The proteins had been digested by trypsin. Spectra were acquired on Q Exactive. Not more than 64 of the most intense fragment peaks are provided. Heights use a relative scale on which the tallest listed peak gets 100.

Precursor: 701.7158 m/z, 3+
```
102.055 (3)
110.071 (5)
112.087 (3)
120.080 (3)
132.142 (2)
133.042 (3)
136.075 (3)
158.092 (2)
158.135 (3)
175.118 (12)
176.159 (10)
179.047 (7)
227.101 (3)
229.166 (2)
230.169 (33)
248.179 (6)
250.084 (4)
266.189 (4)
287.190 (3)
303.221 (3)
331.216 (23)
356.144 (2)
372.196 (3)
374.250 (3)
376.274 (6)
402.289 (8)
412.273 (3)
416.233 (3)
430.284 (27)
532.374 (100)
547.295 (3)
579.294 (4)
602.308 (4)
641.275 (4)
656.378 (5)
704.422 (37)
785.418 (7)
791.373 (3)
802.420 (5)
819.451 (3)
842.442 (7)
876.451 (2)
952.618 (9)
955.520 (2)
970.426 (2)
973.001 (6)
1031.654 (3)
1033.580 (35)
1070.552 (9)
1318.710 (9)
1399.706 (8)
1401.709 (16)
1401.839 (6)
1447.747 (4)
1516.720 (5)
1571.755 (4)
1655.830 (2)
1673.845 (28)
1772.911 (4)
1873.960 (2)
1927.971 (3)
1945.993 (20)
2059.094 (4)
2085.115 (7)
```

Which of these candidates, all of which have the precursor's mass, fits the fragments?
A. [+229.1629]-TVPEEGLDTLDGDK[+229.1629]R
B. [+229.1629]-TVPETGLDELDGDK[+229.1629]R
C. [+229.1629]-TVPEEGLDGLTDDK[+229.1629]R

A - [+229.1629]-TVPEEGLDTLDGDK[+229.1629]R. Matched b and y ions per candidate: 18 for A, 12 for B and 15 for C.

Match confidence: 99%
Ions assigned:
imm. E 102.055
imm. R-NH3 112.087
y(1)-NH3 158.092
y(1) 175.118
PE internal 227.101
tag ion 230.169
a(1) 303.221
b(1) 331.216
PEE internal 356.144
a(2) 402.289
b(2)-H2O 412.273
b(2) 430.284
y(2) 532.374
PEEGLD internal 641.275
b(4) 656.378
y(4) 704.422
b(5) 785.418
y(5)-NH3 802.420
y(5) 819.451
b(6) 842.442
b(7) 955.520
y(7) 1033.580
b(8) 1070.552
y(10) 1318.710
b(11) 1399.706
y(11) 1447.747
b(13) 1571.755
y(13)-H2O 1655.830
y(13) 1673.845
y(14) 1772.911